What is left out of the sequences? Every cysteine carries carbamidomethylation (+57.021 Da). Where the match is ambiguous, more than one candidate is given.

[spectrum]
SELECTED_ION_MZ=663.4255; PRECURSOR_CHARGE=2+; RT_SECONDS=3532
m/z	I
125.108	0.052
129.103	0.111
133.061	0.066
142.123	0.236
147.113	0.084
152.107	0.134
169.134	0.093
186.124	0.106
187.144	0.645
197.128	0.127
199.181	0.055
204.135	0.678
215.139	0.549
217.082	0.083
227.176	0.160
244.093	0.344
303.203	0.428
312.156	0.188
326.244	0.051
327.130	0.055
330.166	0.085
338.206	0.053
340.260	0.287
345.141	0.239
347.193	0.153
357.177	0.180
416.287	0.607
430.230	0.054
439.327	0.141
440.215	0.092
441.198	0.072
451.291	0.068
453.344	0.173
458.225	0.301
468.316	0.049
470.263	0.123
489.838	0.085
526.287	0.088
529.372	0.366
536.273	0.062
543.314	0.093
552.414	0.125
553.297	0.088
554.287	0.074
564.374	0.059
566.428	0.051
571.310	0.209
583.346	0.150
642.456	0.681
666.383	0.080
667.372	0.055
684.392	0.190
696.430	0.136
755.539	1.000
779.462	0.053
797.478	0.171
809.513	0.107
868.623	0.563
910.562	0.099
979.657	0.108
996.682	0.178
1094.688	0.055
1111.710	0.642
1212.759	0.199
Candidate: LTDQLLLILVGK - confident, 99%
Molecular formula: C62H112N14O17
Calculated monoisotopic mass: 1324.8330 Da
Precursor mass error: +2.6 ppm
Bond coverage: 11 of 11
Taxon: Homo sapiens
Precursor neutral mass: 1324.836 Da
Marked peaks:
755.539 y7
642.456 y6
204.135 y2
187.144 a2
1111.710 y10
416.287 y4
868.623 y8
215.139 b2
303.203 y3
529.372 y5
244.093 internal-DQ
458.225 b4
340.260 internal-LLL
345.141 internal-TDQ
571.310 b5
1212.759 y11
684.392 b6
312.156 b3-H2O
357.177 internal-DQL
996.682 y9
453.344 internal-LLLI
797.478 b7
227.176 internal-LL
439.327 internal-LILV
197.128 b2-H2O
470.263 internal-DQLL
129.103 y1-H2O
979.657 y9-NH3
186.124 y2-H2O
910.562 b8
543.314 a5
440.215 b4-H2O
553.297 b5-H2O
330.166 b3
147.113 y1
217.082 internal-TD
666.383 b6-H2O
554.287 b5-NH3
441.198 b4-NH3
199.181 internal-LL-CO
327.130 internal-TDQ-H2O
1094.688 y10-NH3
667.372 b6-NH3
430.230 a4
779.462 b7-H2O
326.244 internal-ILV
468.316 internal-QLLL

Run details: The sample was taken from Homo sapiens. Fragmentation | HCD.